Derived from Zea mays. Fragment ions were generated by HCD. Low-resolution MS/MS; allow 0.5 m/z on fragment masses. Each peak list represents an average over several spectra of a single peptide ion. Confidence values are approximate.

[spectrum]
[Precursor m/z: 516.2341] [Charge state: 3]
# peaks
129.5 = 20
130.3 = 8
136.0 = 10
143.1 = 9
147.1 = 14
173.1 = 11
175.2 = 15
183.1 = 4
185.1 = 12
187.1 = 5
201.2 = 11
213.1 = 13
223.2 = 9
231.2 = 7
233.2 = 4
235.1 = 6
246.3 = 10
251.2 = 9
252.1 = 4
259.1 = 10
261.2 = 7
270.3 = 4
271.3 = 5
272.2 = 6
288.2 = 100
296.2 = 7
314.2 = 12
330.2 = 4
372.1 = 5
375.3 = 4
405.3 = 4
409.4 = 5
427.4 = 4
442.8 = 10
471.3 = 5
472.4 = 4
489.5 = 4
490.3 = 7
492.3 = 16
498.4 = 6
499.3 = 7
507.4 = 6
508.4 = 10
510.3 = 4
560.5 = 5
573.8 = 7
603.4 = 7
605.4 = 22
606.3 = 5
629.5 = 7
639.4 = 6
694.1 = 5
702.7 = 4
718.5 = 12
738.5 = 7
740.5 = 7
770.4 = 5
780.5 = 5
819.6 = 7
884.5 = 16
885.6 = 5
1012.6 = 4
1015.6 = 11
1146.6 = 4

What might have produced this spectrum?
AAEEMMGSHLDEVK
Conf.: 0.99

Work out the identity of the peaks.
143.1 is b2; 147.1 is y1; 201.2 is b4(2+); 246.3 is y2; 272.2 is b3; 375.3 is y3; 405.3 is y7-H2O(2+); 442.8 is y8(2+); 490.3 is y4; 499.3 is y9-H2O(2+); 508.4 is y9(2+); 573.8 is y10(2+); 603.4 is y5; 738.5 is y13(2+); 740.5 is y6; 884.5 is y8; 885.6 is y8 isotope; 1015.6 is y9; 1146.6 is y10

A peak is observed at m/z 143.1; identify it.
The signal at m/z 143.1 corresponds to b2, namely the first 2 residues (AA), charge 1+.

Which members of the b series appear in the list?
b2, b3 and b4.

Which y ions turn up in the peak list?
y1, y2, y3, y4, y5, y6, y8, y9, y10 and y13.